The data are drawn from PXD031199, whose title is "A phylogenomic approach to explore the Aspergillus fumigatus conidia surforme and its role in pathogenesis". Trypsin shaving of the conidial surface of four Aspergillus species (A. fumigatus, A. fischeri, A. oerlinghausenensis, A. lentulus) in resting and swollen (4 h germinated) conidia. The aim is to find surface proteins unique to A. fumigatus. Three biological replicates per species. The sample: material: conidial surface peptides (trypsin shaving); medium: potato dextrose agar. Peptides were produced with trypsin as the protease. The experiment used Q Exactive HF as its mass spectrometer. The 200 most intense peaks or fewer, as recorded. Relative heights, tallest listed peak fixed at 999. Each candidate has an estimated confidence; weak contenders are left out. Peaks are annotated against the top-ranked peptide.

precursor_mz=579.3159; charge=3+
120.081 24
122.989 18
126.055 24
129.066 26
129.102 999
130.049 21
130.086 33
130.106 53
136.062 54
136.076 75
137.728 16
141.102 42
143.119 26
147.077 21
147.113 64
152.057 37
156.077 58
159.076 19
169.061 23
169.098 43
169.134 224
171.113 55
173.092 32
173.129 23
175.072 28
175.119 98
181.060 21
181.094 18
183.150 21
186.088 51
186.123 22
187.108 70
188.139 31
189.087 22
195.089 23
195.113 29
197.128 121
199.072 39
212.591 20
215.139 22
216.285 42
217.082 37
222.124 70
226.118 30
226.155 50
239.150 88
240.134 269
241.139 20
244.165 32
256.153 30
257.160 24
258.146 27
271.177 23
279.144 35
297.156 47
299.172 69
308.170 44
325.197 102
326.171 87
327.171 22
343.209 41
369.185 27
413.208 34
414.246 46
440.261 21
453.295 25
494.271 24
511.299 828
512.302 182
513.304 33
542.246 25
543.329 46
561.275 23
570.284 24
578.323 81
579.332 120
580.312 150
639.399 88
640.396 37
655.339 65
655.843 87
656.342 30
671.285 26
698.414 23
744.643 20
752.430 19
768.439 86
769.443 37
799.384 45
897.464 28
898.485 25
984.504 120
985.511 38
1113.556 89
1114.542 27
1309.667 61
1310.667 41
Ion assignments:
y_5: 511.30
y_5 iso1: 512.30
y_9: 984.50
y_3-H2O: 325.20
y_10: 1113.56
y_6: 639.40
internal PVE: 326.17
y_12^2 iso1: 655.84
y_7: 768.44
y_2: 187.11
b_3: 299.17
y_12^2: 655.34
y_12: 1309.67
b_2: 171.11
y_4: 414.25
y_2-H2O: 169.10
y_12 iso1: 1310.67
y_3: 343.21
y_9 iso1: 985.51
y_7 iso1: 769.44
y_5 iso2: 513.30
y_12^2 iso2: 656.34
y_5^2: 256.15
internal PVESEE: 671.29
a_2: 143.12
internal PVESE: 542.25
internal KPAR: 453.30
y_5-NH3: 494.27
a_3: 271.18
internal PVE iso1: 327.17
b_7: 752.43
Proposed peptides: {"LGQKPVESEEKPARPA": 0.99}
Chemical formula: C75H126N22O25
Theoretical neutral mass: 1734.9264 Da
Precursor error: -0.3 ppm
Explained intensity: 39%
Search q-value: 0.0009
Precursor neutral mass: 1734.926 Da
Order not fixed by the main ion series: L1-G2, P5-V6, S8-E9, P15-A16